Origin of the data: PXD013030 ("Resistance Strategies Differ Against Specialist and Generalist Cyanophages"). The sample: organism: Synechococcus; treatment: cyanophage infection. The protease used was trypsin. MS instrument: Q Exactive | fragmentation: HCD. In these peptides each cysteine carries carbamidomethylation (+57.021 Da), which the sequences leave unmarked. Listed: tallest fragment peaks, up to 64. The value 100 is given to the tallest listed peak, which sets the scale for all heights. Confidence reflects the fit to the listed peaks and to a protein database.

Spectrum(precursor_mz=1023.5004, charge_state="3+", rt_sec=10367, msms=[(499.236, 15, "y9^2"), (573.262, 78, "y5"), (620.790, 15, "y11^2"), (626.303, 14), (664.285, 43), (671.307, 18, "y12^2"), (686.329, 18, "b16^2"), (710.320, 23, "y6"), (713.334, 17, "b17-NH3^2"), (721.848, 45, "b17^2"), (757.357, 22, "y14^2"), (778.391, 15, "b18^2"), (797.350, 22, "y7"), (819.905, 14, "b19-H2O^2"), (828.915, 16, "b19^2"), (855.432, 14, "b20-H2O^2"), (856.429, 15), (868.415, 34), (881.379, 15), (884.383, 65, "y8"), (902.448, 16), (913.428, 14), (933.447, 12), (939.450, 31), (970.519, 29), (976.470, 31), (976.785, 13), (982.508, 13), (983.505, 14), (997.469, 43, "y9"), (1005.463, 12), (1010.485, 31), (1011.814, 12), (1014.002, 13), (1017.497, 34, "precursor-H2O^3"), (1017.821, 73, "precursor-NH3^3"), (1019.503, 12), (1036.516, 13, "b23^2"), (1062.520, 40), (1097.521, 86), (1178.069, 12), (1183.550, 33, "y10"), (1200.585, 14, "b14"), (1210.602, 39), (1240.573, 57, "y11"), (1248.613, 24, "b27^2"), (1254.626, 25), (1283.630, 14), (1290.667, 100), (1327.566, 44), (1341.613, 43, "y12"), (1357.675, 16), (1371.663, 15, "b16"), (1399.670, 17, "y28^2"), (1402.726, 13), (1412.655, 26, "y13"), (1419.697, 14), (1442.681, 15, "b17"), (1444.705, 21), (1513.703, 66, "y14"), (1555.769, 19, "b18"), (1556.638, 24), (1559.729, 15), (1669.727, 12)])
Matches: {"AAGAGGGTTAKDELGNAITATGWLSSHPEGDR": 0.90}
PTMs: none
Chemical formula: C128H202N40O48
Monoisotopic mass: 3067.4595 Da
Precursor mass error: +6.5 ppm
Intensity explained: 51%
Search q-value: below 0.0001